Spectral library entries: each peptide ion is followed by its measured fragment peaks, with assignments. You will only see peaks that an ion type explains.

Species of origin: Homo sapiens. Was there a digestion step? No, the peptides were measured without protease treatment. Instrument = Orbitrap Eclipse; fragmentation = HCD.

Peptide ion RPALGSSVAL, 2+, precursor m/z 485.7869
mz:768.437 ab:100 b8+
mz:669.368 ab:100 b7+
mz:740.442 ab:92 a8+
mz:132.102 ab:64 y1+
mz:203.139 ab:62 y2+
mz:839.473 ab:58 b9+
mz:651.358 ab:55 b7-H2O+
mz:811.478 ab:30 a9+
mz:326.183 ab:14 b7-H2O++
mz:641.374 ab:12 a7+
mz:375.717 ab:7 b8-H2O++
mz:564.328 ab:7 b6-H2O+
mz:254.162 ab:7 b2+
mz:582.336 ab:7 b6+
mz:171.113 ab:7 internal-LG
mz:143.118 ab:6 internal-LG-CO
mz:495.304 ab:5 b5+
P(correct): 0.99

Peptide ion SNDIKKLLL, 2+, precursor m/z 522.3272
mz:317.110 ab:100 b3+
mz:202.083 ab:71 b2+
mz:614.462 ab:55 y5+
mz:799.469 ab:47 b7+
mz:245.187 ab:45 y2+
mz:456.781 ab:39 b8++
mz:486.366 ab:32 y4+
P(correct): 0.99

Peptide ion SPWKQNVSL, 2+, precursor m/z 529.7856
mz:219.134 ab:100 y2+
mz:157.097 ab:70 a2+
mz:741.369 ab:54 b6+
mz:159.092 ab:45 immonium W
mz:840.438 ab:42 b7+
mz:486.270 ab:34 y8++
mz:201.123 ab:33 y2-H2O+
mz:185.092 ab:31 b2+
mz:688.398 ab:23 y6+
mz:874.477 ab:21 y7+
P(correct): 0.99